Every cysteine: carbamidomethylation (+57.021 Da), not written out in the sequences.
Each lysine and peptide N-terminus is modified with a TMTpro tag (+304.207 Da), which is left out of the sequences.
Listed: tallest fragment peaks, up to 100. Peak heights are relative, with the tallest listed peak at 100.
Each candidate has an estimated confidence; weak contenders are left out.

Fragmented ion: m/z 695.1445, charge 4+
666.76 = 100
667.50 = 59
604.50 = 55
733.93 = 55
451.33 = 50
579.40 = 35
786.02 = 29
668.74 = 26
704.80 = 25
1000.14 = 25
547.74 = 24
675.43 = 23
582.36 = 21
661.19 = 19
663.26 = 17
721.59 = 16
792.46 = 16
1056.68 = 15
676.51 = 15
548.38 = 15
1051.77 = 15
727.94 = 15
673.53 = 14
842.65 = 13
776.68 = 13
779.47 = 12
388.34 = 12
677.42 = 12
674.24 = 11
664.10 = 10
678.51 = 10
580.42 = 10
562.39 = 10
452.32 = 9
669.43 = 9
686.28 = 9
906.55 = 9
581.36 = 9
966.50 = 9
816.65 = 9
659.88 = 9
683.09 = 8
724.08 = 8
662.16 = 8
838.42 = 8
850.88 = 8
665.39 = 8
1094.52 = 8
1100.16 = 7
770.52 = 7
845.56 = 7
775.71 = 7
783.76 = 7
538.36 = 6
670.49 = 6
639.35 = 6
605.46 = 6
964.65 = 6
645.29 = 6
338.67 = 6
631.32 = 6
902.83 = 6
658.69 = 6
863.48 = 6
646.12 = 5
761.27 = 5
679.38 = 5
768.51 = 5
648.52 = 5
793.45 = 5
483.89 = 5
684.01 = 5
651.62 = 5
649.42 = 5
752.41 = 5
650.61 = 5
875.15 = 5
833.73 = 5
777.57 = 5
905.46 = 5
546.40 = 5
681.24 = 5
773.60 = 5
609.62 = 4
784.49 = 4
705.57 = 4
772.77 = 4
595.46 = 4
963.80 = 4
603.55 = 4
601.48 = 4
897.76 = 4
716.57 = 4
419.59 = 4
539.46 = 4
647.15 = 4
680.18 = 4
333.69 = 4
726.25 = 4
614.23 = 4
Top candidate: QLEYQQLEDDKLSQK [0.99]
Mods: only the fixed ones | Elemental formula: C104[13C]21H204N24[15N]6O39 | Theoretical neutral mass: 2776.5429 Da | Mass error: +2.2 ppm | Intensity explained: 38% | Bonds covered: 11 of 14 | Protein's organism: Homo sapiens | Stretches of unproven order: Q1-L2, D9-K11
Fragment ions: 451.33: y1, 452.32: y1 iso1, 546.40: b2, 562.39: y2-NH3 or y9³⁺, 579.40: y2, 580.42: y2 iso1, 604.50: b7²⁺, 659.88: b8-H2O²⁺, 666.76: y3, 675.43: b3, 721.59: y7²⁺, 779.47: y4, 786.02: y8²⁺, 838.42: b4, 842.65: y9²⁺, 906.55: y10²⁺, 966.50: b5, 1000.14: b11²⁺, 1056.68: b12²⁺, 1094.52: b6

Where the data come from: The specimen is from Homo sapiens. Recorded for this sample: material: retina (macular punch inferior to fovea); mixed in multiplex: post-mortem interval 12 h and 18 h, 7 donors; fraction: high pH fraction 25% acetonitrile. enzyme=trypsin. Mass spectrometer Orbitrap Eclipse, fragmentation CID. Low-resolution MS/MS; allow 0.5 m/z on fragment masses.